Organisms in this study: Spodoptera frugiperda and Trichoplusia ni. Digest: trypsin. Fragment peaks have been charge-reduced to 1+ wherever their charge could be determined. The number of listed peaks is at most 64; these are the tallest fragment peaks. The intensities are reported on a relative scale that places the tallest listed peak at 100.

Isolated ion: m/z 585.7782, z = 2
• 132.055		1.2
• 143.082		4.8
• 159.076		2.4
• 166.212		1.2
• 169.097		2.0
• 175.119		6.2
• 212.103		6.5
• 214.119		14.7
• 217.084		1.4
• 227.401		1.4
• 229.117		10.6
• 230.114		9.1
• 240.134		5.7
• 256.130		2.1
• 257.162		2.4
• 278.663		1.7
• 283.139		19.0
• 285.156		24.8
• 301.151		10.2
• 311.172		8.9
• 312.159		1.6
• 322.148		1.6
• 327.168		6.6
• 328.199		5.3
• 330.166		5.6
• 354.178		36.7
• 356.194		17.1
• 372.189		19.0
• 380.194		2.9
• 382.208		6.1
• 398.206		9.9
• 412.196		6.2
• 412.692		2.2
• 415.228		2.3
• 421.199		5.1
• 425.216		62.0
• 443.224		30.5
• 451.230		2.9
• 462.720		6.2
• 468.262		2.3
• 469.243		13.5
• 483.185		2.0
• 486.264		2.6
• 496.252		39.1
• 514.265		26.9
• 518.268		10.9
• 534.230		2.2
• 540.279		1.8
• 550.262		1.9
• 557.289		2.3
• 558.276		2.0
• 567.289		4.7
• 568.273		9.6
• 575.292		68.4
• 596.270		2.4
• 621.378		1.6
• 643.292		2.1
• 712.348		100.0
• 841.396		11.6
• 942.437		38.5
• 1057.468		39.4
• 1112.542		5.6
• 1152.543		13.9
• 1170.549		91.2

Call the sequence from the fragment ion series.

Charge 2+ and m/z 585.7782 put the neutral mass of the precursor at 1169.542 Da.

From a start of water plus a proton (19.018), the y ions read from the C-terminal end:
y1 175.119: +156.101 = R
y(n) 518.268: +343.149 = an unread stretch
y(n) 575.292: +57.024 = G
y(n) 712.348: +137.056 = H
y(n) 841.396: +129.048 = E
y(n) 942.437: +101.041 = T
y(n) 1057.468: +115.031 = D
Last y -> MH+ (whole peptide): 113.08 = L/I

From the N-terminus, the b series, with one proton (1.007) as its origin:
b2 229.117: +228.110 = tentatively D + L/I, or E + V, or M + P, order unknown
b3 330.166: +101.049 = T
b5 596.270: +266.104 = tentatively E + H, order unknown

Reading, N- to C-terminus: LDTEHG<343.149>R (unresolved stretches are given as masses). Read L as L or I.

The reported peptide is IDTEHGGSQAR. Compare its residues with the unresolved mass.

GSQA accounts for the 343.149 gap (calc. 343.149).
Peptide mass: 1169.543 Da (calculated).

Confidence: 99%
What each peak is: y7 (712.35), precursor (1170.55), y6 (575.29), y10 (1057.47), y9 (942.44), y8 (841.40), y5 (518.27), b2 (229.12), a5 (568.27), y8-18^2+ (412.20), y9-18^2+ (462.72), y1 (175.12), b3 (330.17), y8^2+ (421.20), b5 (596.27), y8-17^2+ (412.69), internal DTEH (483.19), b3-18 (312.16)